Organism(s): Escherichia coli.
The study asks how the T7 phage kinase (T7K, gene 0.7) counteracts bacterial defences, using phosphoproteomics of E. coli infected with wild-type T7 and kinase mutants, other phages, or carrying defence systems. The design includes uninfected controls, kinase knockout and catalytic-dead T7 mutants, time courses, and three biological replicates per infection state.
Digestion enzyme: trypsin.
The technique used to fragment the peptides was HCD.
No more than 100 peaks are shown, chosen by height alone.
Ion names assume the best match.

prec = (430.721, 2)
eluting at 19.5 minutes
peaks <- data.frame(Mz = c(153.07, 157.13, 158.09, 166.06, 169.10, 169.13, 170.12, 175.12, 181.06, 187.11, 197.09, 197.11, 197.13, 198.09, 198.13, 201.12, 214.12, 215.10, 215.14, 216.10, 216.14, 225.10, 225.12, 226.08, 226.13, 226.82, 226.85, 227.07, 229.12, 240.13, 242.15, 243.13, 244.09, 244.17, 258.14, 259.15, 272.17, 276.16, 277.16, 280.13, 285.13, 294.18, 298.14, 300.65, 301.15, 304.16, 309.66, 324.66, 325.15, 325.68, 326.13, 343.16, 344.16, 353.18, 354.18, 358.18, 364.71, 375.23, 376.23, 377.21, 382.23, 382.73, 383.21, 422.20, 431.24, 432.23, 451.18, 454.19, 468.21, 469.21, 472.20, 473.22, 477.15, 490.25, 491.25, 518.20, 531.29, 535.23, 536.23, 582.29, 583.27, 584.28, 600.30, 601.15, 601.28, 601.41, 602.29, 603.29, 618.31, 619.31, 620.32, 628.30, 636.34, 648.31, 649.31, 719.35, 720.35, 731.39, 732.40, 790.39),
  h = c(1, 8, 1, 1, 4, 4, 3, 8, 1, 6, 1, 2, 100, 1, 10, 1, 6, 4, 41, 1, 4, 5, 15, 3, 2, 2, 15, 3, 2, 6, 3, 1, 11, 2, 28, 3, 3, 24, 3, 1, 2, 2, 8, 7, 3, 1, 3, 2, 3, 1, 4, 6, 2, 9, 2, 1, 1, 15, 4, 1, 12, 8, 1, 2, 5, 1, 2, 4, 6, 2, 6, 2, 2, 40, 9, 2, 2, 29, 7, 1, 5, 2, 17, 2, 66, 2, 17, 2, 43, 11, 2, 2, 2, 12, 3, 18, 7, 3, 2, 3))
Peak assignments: 276.16 = y2, 375.23 = y3, 490.25 = y4, 618.31 = y5, 309.66 = y5++, 731.39 = y6, 243.13 = b2, 258.14 = y2-H2O, 600.30 = y5-H2O, 601.28 = y5-NH3, 300.65 = y5-H2O++, 225.12 = b2-H2O, 353.18 = b3-H2O, 468.21 = b4-H2O, 215.14 = a2, 187.11 = int(DV-CO), 201.12 = int(VE-CO), 215.10 = int(DV), 229.12 = int(VE), 242.15 = int(IQ), 244.09 = int(QD), 343.16 = int(QDV), 216.14 = a2 isotope, 226.13 = b2-H2O isotope, 259.15 = y2-H2O isotope, 277.16 = y2 isotope, 301.15 = y5-H2O++ isotope, 344.16 = int(QDV) isotope, 354.18 = b3-H2O isotope, 469.21 = b4-H2O isotope, 491.25 = y4 isotope, 602.29 = y5-NH3 isotope, 603.29 = y5-NH3 2nd isotope, 619.31 = y5 isotope, 620.32 = y5 2nd isotope, 732.40 = y6 isotope
Peptide matches:
* EIQDVEK [99%]
Mods: none | Chemical formula: C36H61N9O15 | Monoisotopic mass: 859.4287 Da | Matched intensity: 53% | Bond coverage: 5 of 6 | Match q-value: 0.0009 | Species: Escherichia coli | Measured neutral mass: 859.427 Da